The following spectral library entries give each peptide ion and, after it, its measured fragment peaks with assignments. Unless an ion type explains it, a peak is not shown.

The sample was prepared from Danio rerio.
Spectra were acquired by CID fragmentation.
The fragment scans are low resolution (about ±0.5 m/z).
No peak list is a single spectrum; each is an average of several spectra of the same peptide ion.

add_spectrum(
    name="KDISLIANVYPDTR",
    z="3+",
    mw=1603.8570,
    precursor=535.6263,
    Mz=[244.20, 244.80, 276.00, 468.00, 477.60, 488.20, 489.20, 524.80, 529.80, 557.40, 559.20, 581.20, 651.20, 652.20, 665.60, 670.20, 741.40, 855.40, 954.40],
    y=[0.157, 0.077, 0.155, 0.077, 0.776, 1.000, 0.267, 0.162, 0.649, 0.083, 0.280, 0.146, 0.877, 0.260, 0.110, 0.146, 0.093, 0.087, 0.101],
    annotation=["b2", "y4++", "y2", "y8++", "b9++", "y4", "y4 isotope", "y9++", "parent-H2O+++", "b5", "b10++", "y10++", "y5", "y5 isotope", "b12++", "b6", "b7", "b8", "b9"]
)
Confidence in the match: 99%

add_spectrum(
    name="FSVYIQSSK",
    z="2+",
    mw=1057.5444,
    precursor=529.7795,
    Mz=[207.00, 234.20, 235.00, 316.20, 321.20, 334.20, 412.80, 431.40, 449.40, 450.40, 479.20, 497.20, 520.80, 562.40, 563.40, 592.40, 610.40, 708.40, 720.40, 725.40, 726.40, 738.40, 824.60, 825.60, 911.60],
    y=[0.181, 0.044, 0.258, 0.314, 0.206, 0.053, 0.100, 0.060, 0.288, 0.104, 0.053, 0.083, 0.489, 0.574, 0.163, 0.112, 0.075, 0.041, 0.075, 1.000, 0.435, 0.069, 0.708, 0.337, 0.114],
    annotation=["a2", "y2", "b2", "b3-H2O", "y3", "b3", "y7++", "y4-H2O", "y4", "y4 isotope", "b4-H2O", "b4", "parent-H2O++", "y5", "y5 isotope", "b5-H2O", "b5", "y6-NH3", "b6-H2O", "y6", "y6 isotope", "b6", "y7", "y7 isotope", "y8"]
)
Confidence in the match: 99%